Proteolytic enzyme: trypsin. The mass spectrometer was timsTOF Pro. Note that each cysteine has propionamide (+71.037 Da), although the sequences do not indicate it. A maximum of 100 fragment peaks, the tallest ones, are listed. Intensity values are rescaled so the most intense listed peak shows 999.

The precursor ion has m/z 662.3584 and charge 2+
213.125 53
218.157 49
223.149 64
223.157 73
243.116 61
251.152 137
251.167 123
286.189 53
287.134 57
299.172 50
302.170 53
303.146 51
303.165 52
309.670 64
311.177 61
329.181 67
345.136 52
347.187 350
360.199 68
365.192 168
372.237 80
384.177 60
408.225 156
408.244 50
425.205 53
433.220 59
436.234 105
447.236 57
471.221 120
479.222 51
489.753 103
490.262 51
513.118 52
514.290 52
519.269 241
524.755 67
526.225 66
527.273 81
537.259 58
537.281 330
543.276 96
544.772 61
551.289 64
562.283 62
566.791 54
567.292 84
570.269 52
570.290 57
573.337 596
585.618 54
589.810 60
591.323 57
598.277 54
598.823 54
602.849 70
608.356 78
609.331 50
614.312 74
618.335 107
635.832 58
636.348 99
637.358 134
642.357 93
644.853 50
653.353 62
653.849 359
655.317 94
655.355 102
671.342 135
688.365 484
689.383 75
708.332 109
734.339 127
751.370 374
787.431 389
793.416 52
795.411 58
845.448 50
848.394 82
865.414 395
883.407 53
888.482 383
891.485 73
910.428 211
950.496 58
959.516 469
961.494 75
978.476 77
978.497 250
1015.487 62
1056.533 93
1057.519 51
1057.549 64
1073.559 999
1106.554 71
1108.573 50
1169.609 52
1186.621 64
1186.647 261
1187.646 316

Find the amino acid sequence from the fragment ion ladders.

The precursor ion at m/z 662.3584 carries charge 2+, so its neutral mass is 1322.702 Da.

y ions, from the C-terminus, starting at water plus a proton (19.018):
y? 573.337: +554.319 = a gap, left open
y? 688.365: +115.028 = maybe D
y? 787.431: +99.066 = V
y? 888.482: +101.051 = T
y? 959.516: +71.034 = A
y? 1073.559: +114.043 = N
y? 1186.647: +113.088 = L/I
The last y ion falls 137.06 short of MH+, which corresponds to H

For the b series, read from the N-terminus and start from a proton (1.007):
b2 251.152: +250.145 = possibly H + L/I
b3 365.192: +114.040 = N
b4 436.234: +71.042 = A
b5 537.281: +101.047 = T
b6 636.348: +99.067 = V
b7 751.370: +115.022 = maybe D
b8 865.414: +114.044 = N
b9 978.497: +113.083 = L/I
b10 1106.554: +128.057 = Q
What is left from the last b ion to MH+ less water: 199.14 = possibly A + K

The steps fix HLNATV<gap 115.022>NLQ<gap 199.14>, where a mass stands for residues that they leave open. L is written for L/I.

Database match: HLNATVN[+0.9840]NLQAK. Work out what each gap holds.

Gap 115.022 -> N[+0.9840] (115.027)
Gap 199.14 -> AK (199.132)
Total: 1322.694 Da calculated, 1322.702 Da from the precursor.

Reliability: high
Marked peaks: 1073.559 (y10), 573.337 (y5), 688.365 (y6), 959.516 (y9), 865.414 (b8), 787.431 (y7), 888.482 (y8), 751.370 (b7), 653.849 (p-NH3^2+), 347.187 (b3-H2O), 537.281 (b5), 1187.646 (y11 13C), 1186.647 (y11), 978.497 (b9), 519.269 (b5-H2O), 365.192 (b3), 251.152 (b2), 671.342 (y6-NH3), 734.339 (b7-NH3), 471.221 (int N[+0.9840]NLQ), 618.335 (b6-H2O), 436.234 (b4), 489.753 (b9^2+), 636.348 (b6), 1056.533 (y10-NH3), 848.394 (b8-NH3), 608.356 (a6), 223.157 (a2), 1106.554 (b10), 329.181 (y3-NH3), 309.670 (b6-H2O^2+), 653.353 (p-H2O^2+), 544.772 (b10-H2O^2+), 433.220 (b8^2+), 287.134 (int NAT), 1169.609 (y11-NH3), 299.172 (int LNA)